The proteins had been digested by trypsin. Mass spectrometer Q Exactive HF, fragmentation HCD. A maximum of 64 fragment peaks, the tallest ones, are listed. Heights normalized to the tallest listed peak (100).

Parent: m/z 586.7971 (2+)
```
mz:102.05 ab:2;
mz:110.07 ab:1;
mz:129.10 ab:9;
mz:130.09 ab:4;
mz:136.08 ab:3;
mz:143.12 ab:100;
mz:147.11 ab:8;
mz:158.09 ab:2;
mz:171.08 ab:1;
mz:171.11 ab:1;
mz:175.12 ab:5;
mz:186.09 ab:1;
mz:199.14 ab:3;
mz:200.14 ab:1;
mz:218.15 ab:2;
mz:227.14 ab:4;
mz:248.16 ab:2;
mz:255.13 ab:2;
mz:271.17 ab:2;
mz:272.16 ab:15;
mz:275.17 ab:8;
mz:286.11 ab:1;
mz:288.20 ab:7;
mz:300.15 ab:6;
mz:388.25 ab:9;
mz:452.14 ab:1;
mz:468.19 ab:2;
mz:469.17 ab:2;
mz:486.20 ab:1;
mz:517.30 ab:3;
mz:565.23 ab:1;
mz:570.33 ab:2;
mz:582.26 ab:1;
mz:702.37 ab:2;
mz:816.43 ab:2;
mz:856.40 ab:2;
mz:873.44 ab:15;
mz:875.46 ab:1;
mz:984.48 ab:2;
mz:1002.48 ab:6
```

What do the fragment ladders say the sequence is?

The 2+ precursor at m/z 586.7971 corresponds to a neutral mass of 1171.580 Da.

y-ion series, C-terminus onward, starting at 19.018 (water plus a proton):
y1 147.11: +128.09 = K
y2 218.15: +71.04 = A
y3 275.17: +57.02 = G
y4 388.25: +113.08 = L/I
y5 517.30: +129.05 = E
y7 702.37: +185.07 = a gap that may be A + N, or G + Q (this step gives no order)
y9 873.44: +171.07 = a gap that may be G + N (this step gives no order)
y10 1002.48: +129.04 = E
Step from the last y ion to MH+: 170.11 = L/I with the terminal +57.02

With a proton (1.007) as the starting point, the b ladder from the N-terminus reads:
b1 171.11: +170.10 = L/I with the terminal +57.02
b2 300.15: +129.04 = E

Result: [Carbamidomethyl]-LE{171.07}{185.07}ELGAK, incomplete where a mass is shown. Each L may be isoleucine.

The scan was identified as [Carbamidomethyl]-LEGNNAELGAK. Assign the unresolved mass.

GN accounts for the 171.07 gap (calc. 171.064).
NA accounts for the 185.07 gap (calc. 185.080).
The whole peptide comes to 1171.583 Da, against 1171.580 measured.

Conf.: fairly confident, 85%
Labelled peaks:
102.05	imm E
129.10	y1-H2O
130.09	y1-NH3
143.12	a1
147.11	y1
158.09	internal-NA-CO
171.11	b1
186.09	internal-NA
200.14	y2-H2O
218.15	y2
272.16	a2
275.17	y3
286.11	internal-GNN
300.15	b2
388.25	y4
517.30	y5
570.33	y6-H2O
702.37	y7
873.44	y9
984.48	y10-H2O
1002.48	y10